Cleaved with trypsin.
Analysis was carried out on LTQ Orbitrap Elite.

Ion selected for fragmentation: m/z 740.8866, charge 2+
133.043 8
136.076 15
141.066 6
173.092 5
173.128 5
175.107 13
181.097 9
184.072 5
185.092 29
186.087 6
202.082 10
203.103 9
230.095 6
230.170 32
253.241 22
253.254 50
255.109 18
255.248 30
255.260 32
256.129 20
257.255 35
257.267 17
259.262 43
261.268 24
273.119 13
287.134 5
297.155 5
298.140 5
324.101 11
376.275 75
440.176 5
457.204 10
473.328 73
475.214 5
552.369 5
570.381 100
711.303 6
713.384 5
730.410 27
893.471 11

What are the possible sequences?
TTANSIYC(+57.02)PPK(+229.16) - 0.99

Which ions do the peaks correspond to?
133.043 (imm(C(cam))); 136.076 (imm(Y)); 173.092 (TA internal); 175.107 (a2); 184.072 (NS-H2O internal); 185.092 (b2-H2O); 186.087 (AN internal); 202.082 (NS internal); 203.103 (b2); 230.170 (tag ion); 255.109 (ANS-H2O internal); 256.129 (b3-H2O); 273.119 (ANS internal); 287.134 (TAN internal); 324.101 (YC(+57.02) internal); 376.275 (y1); 457.204 (b5-H2O); 473.328 (y2); 475.214 (b5); 552.369 (y3-H2O); 570.381 (y3); 713.384 (y4-NH3); 730.410 (y4); 893.471 (y5)

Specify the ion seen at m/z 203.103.
The identity of the m/z 203.103 peak is b2: the first 2 residues (TT), charge 1+.

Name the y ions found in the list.
y1, y2, y3, y4 and y5.

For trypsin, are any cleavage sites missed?
None.